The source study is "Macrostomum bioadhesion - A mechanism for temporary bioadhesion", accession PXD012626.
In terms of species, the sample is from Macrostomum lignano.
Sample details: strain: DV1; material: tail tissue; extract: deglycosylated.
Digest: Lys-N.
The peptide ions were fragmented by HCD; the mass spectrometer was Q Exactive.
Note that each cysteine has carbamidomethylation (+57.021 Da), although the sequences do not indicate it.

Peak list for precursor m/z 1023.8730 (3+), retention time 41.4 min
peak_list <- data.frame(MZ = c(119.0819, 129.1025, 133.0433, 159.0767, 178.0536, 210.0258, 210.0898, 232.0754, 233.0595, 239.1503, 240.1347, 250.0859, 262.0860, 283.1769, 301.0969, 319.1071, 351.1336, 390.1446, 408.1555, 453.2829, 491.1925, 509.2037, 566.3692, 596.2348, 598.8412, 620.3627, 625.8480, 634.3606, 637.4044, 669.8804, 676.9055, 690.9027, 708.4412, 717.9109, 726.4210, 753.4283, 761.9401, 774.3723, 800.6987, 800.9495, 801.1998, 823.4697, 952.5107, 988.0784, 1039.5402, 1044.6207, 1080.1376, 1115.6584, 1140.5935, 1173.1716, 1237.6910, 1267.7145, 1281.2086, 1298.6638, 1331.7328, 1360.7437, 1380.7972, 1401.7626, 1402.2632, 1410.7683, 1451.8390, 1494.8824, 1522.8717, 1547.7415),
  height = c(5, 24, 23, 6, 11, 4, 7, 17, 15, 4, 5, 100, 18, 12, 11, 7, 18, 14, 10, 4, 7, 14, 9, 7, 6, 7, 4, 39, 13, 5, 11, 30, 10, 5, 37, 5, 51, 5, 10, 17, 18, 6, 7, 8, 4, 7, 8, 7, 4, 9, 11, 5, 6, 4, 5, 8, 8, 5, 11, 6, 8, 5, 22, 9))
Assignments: 250.0859 (y2 +CA) | 351.1336 (y3 +T) | 408.1555 (y4 +G) | 509.2037 (y5 +T) | 596.2348 (y6 +S) | 1547.7415 (y16) | 774.3723 (y16++) | 598.8412 (b10++) | 1267.7145 (b11 +A) | 634.3606 (b11++) | 1380.7972 (b12 +I) | 690.9027 (b12++) | 1451.8390 (b13 +A) | 726.4210 (b13++) | 1522.8717 (b14 +A) | 761.9401 (b14++) | 988.0784 (b19++) | 1044.6207 (b20++ +L) | 1080.1376 (b21++ +A) | 1115.6584 (b22++ +A) | 1173.1716 (b23++ +D) | 1237.6910 (b24++ +E) | 1281.2086 (b25++ +S) | 1331.7328 (b26++ +T) | 1410.7683 (b28++ +GT) | 232.0754 (y2-H2O) | 390.1446 (y4-H2O) | 491.1925 (y5-H2O) | 239.1503 (b2-H2O) | 240.1347 (b2-NH3) | 625.8480 (b11-NH3++) | 717.9109 (b13-NH3++) | 753.4283 (b14-NH3++) | 1401.7626 (b28-H2O++) | 1402.2632 (b28-NH3++) | 1494.8824 (a14) | 159.0767 (internal TG) | 262.0860 (internal TC) | 283.1769 (internal PGK) | 301.0969 (internal GTC-H2O) | 319.1071 (internal GTC) | 453.2829 (internal PGKGI) | 566.3692 (internal PGKGIL) | 133.0433 (imm(C(cam)))
Candidates, best first:
  KQKELRDIANAIAAPGKGILAADESTGTCA (99%)
Modifications: only the fixed ones
Monoisotopic mass: 3068.5924 Da
Precursor error: +1.5 ppm
Explained intensity: 76%
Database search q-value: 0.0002
Organism: Macrostomum lignano
Neutral mass: 3068.597 Da
Stretches of unproven order: K1-N10, P15-I19, C29-A30